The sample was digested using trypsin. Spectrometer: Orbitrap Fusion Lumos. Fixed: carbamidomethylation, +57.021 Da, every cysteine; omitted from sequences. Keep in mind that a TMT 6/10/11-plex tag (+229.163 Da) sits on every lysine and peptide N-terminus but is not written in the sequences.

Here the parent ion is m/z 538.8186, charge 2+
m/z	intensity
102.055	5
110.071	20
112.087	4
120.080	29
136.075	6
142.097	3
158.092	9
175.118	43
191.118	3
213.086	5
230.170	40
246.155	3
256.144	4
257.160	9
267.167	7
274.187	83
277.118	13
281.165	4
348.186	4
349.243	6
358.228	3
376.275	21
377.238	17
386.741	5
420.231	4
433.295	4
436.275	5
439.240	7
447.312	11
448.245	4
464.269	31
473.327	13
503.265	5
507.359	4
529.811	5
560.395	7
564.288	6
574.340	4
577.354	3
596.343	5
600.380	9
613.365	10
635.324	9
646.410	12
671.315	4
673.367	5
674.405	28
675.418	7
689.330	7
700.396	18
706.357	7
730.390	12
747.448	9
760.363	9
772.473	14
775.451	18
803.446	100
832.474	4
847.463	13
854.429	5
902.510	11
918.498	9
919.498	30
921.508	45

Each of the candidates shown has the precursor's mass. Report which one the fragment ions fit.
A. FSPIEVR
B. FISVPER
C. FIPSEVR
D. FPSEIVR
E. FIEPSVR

A, FSPIEVR.

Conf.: 90%
Annotation:
102.06	E immonium
112.09	R-NH3 immonium
120.08	F immonium
158.09	y1-NH3+
175.12	y1+
230.17	cleaved tag
257.16	y2-NH3+
274.19	y2+
349.24	a1+
377.24	b1+
436.28	a2+
464.27	b2+
529.81	prec-H2O++
596.34	y5-NH3+
613.37	y5+
646.41	a4+
674.41	b4+
700.40	y6+
775.45	a5+
803.45	b5+
902.51	b6+